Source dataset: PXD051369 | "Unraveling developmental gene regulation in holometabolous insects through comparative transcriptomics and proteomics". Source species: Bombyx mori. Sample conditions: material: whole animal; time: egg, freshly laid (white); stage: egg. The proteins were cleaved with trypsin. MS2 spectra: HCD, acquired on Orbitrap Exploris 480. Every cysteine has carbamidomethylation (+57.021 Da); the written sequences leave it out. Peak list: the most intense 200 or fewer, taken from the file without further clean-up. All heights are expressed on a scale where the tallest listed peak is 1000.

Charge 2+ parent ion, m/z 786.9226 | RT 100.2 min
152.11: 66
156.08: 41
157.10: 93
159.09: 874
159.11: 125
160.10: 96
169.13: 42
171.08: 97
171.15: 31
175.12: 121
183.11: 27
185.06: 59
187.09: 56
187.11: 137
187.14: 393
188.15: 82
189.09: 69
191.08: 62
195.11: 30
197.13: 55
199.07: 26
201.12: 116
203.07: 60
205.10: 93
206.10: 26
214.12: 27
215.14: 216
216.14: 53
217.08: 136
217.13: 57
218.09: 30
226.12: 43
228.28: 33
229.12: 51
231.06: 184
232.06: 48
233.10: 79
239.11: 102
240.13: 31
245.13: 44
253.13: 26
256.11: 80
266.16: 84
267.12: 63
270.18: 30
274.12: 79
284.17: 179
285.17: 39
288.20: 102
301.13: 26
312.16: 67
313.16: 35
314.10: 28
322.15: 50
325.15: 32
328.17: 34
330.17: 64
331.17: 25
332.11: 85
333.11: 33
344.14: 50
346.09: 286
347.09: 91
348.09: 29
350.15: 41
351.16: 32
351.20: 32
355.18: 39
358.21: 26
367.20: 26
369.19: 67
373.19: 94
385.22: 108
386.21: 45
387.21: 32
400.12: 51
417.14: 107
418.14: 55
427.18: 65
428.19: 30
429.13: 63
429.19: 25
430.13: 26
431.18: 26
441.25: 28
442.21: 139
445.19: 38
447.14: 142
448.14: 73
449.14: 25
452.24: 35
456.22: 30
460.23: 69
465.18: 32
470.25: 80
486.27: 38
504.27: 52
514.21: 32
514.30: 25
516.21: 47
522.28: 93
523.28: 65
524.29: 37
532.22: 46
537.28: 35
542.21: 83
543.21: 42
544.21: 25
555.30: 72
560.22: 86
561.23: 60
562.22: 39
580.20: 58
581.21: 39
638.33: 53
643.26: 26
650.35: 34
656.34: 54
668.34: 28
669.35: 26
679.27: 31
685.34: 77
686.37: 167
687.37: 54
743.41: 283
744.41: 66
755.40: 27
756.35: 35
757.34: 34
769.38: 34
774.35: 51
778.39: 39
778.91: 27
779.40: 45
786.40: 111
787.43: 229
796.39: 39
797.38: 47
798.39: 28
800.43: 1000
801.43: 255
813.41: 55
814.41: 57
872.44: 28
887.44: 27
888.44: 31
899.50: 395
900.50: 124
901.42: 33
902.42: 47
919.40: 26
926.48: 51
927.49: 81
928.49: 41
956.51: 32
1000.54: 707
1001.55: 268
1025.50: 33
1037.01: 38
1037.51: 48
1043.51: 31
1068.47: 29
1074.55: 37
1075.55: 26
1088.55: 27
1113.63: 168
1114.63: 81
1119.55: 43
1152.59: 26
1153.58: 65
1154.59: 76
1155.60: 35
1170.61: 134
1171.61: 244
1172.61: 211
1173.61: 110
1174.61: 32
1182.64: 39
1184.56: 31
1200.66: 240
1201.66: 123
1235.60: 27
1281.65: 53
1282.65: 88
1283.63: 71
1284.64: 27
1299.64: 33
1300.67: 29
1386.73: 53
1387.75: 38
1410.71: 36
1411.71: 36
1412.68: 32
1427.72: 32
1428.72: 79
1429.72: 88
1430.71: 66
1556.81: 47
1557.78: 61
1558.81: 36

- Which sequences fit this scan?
  1) SVWSLTVGGPATELR (99%)

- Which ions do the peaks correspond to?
  internal VG = 157.10; imm W = 159.09; a2 = 159.11; imm W M+1 = 160.10; y1 = 175.12; internal SL-H2O = 183.11; b2 = 187.11; internal SL = 201.12; internal VGG = 214.12; internal GPA = 226.12; internal WS-H2O = 256.11; internal WS = 274.12; y2 = 288.20; b3-H2O = 355.18; b3 = 373.19; b4-H2O = 442.21; internal VWSL = 486.27; b5-H2O = 555.30; b6-H2O = 656.34; y6-NH3 = 669.35; y7 = 743.41; y7 M+1 = 744.41; y8 = 800.43; y8 M+1 = 801.43; y9 = 899.50; y9 M+1 = 900.50; y10 = 1000.54; y10 M+1 = 1001.55; y11 = 1113.63; y11 M+1 = 1114.63; y12-H2O = 1182.64; y12 = 1200.66; y12 M+1 = 1201.66; y13 = 1386.73
Another precursor seems to contribute: ITDDDLTMYWDDVKEQPFLQYHTHK (4+), giving b2 = 215.14; y2 = 284.17; y3 = 385.22; b4 = 445.19; y4 = 522.28; b5 = 560.22; y5 = 685.34; b7 = 774.35; y7 = 926.48; y9 = 1170.61; y11 = 1427.72